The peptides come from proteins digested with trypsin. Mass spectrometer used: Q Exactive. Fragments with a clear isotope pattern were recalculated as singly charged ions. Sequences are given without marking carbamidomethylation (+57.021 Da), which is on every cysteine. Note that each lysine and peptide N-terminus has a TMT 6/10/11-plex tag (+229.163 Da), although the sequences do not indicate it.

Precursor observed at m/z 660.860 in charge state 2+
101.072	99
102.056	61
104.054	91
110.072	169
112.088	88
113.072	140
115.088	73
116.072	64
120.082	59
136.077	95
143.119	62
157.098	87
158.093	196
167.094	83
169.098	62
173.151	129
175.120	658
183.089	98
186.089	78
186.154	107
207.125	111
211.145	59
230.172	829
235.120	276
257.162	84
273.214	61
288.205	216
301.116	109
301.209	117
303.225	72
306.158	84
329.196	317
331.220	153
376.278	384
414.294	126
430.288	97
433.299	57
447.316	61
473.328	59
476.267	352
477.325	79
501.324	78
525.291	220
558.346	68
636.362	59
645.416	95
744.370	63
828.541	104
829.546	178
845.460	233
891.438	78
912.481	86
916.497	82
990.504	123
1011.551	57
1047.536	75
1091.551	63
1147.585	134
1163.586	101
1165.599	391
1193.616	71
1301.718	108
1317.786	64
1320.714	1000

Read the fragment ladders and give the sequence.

Precursor: m/z 660.860; charge: 2+; neutral mass: 1319.705 Da.

y ions in order from the C-terminus, measured from water plus a proton (19.018):
y1 175.120: +156.102 = R
y 476.267: +301.147 = residues left unassigned
y 891.438: +415.171 = residues left unassigned
y 990.504: +99.066 = V
Last y -> MH+ (whole peptide): 330.21 = T with the terminal +229.16

We read the b series from the N-terminus, starting from a proton (1.007):
b1 331.220: +330.213 = T with the terminal +229.16
b2 430.288: +99.068 = V
b3 501.324: +71.036 = A
b4 558.346: +57.022 = G
b 845.460: +287.114 = maybe T + W; order not shown
b 916.497: +71.037 = A
b 1047.536: +131.039 = M
Remaining mass between the last b ion and MH+ - H2O: 255.17 = maybe R + V; order not shown

The complement of y 175.120 lies 99.06 from b 1047.536: V

The steps fix TVAG[287.114]AMVR, where a mass stands for residues that they leave open.

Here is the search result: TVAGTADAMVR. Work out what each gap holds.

287.114 = TAD (calculated 287.112)
Total: 1319.707 Da calculated, 1319.705 Da from the precursor.

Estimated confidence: secure
Marked peaks: {"parent": 1320.714, "intact tag": 230.172, "y1": 175.120, "y4": 476.267, "b7": 845.460, "y1-NH3": 158.093, "b1": 331.220, "y10": 990.504, "b2": 430.288, "imm(M)": 104.054, "imm(R-NH3)": 112.088, "y2-NH3": 257.162, "b8": 916.497, "b3": 501.324, "y9": 891.438, "b9": 1047.536, "a1": 303.225, "b4": 558.346, "a3": 473.328}